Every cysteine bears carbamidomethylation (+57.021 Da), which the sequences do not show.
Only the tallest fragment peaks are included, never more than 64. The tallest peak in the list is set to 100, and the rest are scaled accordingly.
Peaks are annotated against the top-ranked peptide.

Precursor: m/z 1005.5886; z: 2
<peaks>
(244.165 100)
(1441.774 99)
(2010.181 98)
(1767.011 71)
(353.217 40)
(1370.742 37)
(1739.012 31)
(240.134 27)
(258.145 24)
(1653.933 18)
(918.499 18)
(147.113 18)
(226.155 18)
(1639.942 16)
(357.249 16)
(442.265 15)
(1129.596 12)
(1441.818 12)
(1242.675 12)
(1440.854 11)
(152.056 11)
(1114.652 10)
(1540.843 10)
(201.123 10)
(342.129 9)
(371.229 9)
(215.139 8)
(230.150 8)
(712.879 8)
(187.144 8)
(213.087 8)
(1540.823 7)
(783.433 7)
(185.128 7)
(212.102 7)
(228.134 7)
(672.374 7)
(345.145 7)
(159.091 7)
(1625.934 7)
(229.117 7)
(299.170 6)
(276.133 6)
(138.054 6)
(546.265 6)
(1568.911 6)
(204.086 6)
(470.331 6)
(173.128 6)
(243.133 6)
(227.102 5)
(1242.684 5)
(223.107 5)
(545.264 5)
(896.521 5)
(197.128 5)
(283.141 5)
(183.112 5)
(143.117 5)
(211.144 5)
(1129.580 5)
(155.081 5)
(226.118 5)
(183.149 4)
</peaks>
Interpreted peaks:
147.113	y_1
226.155	y_2-H2O
244.165	y_2
276.133	b_2
357.249	y_3
470.331	y_4
1540.843	b_13
1625.934	a_14
1653.933	b_14
1739.012	a_15
1767.011	b_15
2010.181	prec
Top hit: FQEEVKIPRVNISLLPK [90%]
Calculated mass: 2009.1673 Da | Share of listed intensity explained: 40% | From protein: N-acetylglucosamine-1-phosphotransferase subunits alpha/beta (Gnptab, Q69ZN6) | Location: 689-705 | Species: Mus musculus | Neutral mass: 2009.163 Da | Order not shown by the fragments: F1-Q2, E3-S13

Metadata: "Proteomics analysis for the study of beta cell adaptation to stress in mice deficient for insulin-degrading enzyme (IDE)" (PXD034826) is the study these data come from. Sample source (organism): Mus musculus. Experimental condition: strain: NOD; material: pancreatic islets. Proteins were cut into peptides with trypsin. The peptides were measured on timsTOF. These are deconvoluted peaks, so an ion of higher charge, the precursor included, can appear at its 1+ m/z.